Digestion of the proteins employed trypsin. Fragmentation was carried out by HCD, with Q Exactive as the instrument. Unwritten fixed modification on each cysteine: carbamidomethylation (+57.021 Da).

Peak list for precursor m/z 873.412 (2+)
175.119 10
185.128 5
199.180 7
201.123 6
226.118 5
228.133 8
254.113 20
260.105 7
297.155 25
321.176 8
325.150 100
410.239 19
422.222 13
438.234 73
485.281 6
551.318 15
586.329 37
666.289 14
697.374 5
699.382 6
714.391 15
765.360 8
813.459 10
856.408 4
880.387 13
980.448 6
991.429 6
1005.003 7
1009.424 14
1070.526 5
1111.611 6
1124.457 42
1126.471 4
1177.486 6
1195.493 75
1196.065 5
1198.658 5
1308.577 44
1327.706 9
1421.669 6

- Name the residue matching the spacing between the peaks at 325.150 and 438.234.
  The gap comes to 113.084. The residue that fits is leucine or isoleucine (L/I), residue mass 113.084.

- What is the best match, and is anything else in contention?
  [-17.0265]-QAAALLADEDVDETSSK
Certainty: 0.99

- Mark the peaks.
  m/z 325.150: b4
m/z 1195.493: y11
m/z 438.234: b5
m/z 1308.577: y12
m/z 1124.457: y10
m/z 297.155: a4
m/z 254.113: b3
m/z 410.239: a5
m/z 551.318: b6
m/z 666.289: y6
m/z 1009.424: y9
m/z 880.387: y8
m/z 422.222: y4
m/z 321.176: y3
m/z 765.360: y7
m/z 1421.669: y13
m/z 1177.486: y11-18
m/z 185.128: internal AL
m/z 226.118: a3